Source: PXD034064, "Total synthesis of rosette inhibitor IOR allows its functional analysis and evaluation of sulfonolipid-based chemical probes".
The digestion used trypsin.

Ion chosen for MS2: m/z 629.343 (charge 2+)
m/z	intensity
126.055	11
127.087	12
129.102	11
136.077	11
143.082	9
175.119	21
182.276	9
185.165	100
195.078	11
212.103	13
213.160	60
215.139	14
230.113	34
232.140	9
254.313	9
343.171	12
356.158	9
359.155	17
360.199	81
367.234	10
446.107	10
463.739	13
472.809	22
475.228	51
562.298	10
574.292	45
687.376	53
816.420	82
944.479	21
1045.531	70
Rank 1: VLTQELVDQGR
Certainty: 99%
Modifications: none | Formula: C53H92N16O19 | Calculated monoisotopic mass: 1256.6725 Da | Bond coverage: 9 of 10 | Protein: Alpha-actinin 4 (PTSG_03130, F2U4B5) | Position in protein: 1711-1721 | Organism: Salpingoeca rosetta | Residues the ladder does not order: V1-L2
Assigned peaks:
| m/z | ion |
|---|---|
| 175.119 | y1 |
| 185.165 | a2 |
| 212.103 | int. TQ-H2O |
| 213.160 | b2 |
| 215.139 | int. LT |
| 230.113 | int. TQ |
| 232.140 | y2 |
| 343.171 | y3-NH3 |
| 359.155 | int. TQE |
| 360.199 | y3 |
| 463.739 | y8-H2O^2 |
| 475.228 | y4 |
| 574.292 | y5 |
| 687.376 | y6 |
| 816.420 | y7 |
| 944.479 | y8 |
| 1045.531 | y9 |